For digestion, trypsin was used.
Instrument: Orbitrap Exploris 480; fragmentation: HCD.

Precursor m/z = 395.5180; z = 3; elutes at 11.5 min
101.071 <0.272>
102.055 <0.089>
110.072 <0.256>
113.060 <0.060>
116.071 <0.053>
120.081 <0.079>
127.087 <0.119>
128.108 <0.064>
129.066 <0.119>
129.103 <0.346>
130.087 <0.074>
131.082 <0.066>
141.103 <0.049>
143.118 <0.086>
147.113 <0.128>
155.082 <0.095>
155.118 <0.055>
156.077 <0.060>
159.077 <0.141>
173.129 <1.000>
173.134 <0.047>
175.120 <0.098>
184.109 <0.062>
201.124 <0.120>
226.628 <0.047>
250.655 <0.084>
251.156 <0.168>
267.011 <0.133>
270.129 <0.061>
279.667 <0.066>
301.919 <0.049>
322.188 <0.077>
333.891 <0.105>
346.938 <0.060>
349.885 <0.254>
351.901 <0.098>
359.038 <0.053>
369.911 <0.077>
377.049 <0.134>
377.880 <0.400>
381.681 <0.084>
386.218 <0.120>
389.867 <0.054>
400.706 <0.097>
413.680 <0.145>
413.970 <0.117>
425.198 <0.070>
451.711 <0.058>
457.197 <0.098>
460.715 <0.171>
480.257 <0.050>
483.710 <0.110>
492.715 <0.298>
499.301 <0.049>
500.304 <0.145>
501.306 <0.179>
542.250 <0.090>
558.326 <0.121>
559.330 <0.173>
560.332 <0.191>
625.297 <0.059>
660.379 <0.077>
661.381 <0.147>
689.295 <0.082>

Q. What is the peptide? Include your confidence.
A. TVASHEEM(+15.99)HK
Estimated confidence: 95%

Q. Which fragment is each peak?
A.
102.06,imm(E)
110.07,imm(H)
129.10,y1-H2O
130.09,y1-NH3
147.11,y1
173.13,a2
201.12,b2
381.68,y6-CH4SO++
413.68,y6++
425.20,y7-CH4SO++
457.20,y7++
460.72,y8-CH4SO++
483.71,y8-H2O++
492.72,y8++
542.25,y9++
625.30,b6
689.30,y5

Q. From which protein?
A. Protein S100 (S100A9, A0A8C9KRJ3, Panthera tigris), residues 87 to 96.

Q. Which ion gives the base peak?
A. The signal at m/z 173.129 corresponds to a2, namely the first 2 residues (TV), charge 1+, minus CO.

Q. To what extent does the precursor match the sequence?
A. A theoretical m/z of 395.5170 puts the error at +2.5 ppm.

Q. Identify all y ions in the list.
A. y1, y5, y6, y7, y8 and y9.